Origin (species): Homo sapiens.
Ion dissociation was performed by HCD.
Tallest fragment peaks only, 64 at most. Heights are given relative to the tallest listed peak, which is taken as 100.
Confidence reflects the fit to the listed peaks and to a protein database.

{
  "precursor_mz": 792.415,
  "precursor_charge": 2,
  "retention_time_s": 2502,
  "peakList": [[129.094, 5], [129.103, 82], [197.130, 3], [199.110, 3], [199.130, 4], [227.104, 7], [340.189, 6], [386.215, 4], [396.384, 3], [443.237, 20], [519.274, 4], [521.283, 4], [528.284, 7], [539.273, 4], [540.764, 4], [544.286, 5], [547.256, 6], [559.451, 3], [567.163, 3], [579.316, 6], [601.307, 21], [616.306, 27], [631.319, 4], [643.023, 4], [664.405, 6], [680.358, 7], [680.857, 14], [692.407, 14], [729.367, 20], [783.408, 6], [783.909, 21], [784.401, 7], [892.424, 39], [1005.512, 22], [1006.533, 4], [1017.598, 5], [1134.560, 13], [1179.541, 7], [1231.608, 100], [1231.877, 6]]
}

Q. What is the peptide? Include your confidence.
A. [Gln->pyro-Glu]-QIKPELYQGTGPGGR [0.99]

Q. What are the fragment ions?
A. 386.215 -> y4 | 443.237 -> y5 | 544.286 -> y6 | 601.307 -> y7 | 729.367 -> y8 | 892.424 -> y9 | 1005.512 -> y10 | 1134.560 -> y11 | 1231.608 -> y12 | 616.306 -> y12(2+) | 680.358 -> y13(2+) | 579.316 -> b5 | 692.407 -> b6 | 197.130 -> a2 | 664.405 -> a6 | 783.408 -> parent-H2O(2+) | 783.909 -> parent-NH3(2+) | 199.110 -> int(PE-CO) | 227.104 -> int(PE) | 340.189 -> int(PEL)

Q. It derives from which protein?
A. Synaptotagmin-3 (SYT3, Q9BQG1), residues 269 to 283.

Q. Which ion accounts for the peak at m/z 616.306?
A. m/z 616.306 corresponds to y12(2+), i.e. the last 12 residues (PELYQGTGPGGR), charge 2+.